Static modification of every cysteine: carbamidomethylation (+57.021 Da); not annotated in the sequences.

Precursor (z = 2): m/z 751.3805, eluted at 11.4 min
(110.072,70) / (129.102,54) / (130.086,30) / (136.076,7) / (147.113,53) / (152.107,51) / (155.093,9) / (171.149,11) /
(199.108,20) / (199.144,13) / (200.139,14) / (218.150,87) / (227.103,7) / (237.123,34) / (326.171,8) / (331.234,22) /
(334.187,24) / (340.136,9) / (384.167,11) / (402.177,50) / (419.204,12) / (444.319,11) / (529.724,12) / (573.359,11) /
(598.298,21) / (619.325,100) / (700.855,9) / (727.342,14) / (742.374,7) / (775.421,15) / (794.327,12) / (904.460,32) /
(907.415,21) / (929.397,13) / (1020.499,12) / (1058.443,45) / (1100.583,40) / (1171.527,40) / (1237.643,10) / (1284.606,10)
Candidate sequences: {"TYHK(+68.03)ESDELIAK": "99%"}
Modifications: crotonylation on K4; Monoisotopic mass: 1500.7460 Da; Precursor error: +0.3 ppm; Share of listed intensity explained: 83%; Backbone bonds with an ion: 10 of 11; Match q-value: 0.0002; Protein: Triosephosphate isomerase (tpiA, P0A860); Protein's organism: Escherichia coli; Neutral mass: 1500.746 Da; Residues the ladder does not order: S6-D7
Peak annotations: 147.113 -> y1, 218.150 -> y2, 331.234 -> y3, 444.319 -> y4, 573.359 -> y5, 775.421 -> y7, 904.460 -> y8, 1100.583 -> y9, 1237.643 -> y10, 619.325 -> y10^2+, 700.855 -> y11^2+, 402.177 -> b3, 598.298 -> b4, 727.342 -> b5, 929.397 -> b7, 1058.443 -> b8, 529.724 -> b8^2+, 1171.527 -> b9, 1284.606 -> b10, 129.102 -> y1-H2O, 130.086 -> y1-NH3, 200.139 -> y2-H2O, 384.167 -> b3-H2O, 237.123 -> a2, 742.374 -> precursor-H2O^2+, 326.171 -> internal K(+68.03)E, 334.187 -> internal HK(+68.03), 110.072 -> immonium H, 136.076 -> immonium Y

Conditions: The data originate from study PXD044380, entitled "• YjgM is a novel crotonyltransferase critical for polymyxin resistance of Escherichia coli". This sample is of Escherichia coli origin. Experimental condition: material: whole-cell protein; genotype: wild type; extract: crotonyl-lysine peptide enrichment. Proteins were subjected to digestion with trypsin. Instrument used: Q Exactive. Fragmentation used: HCD.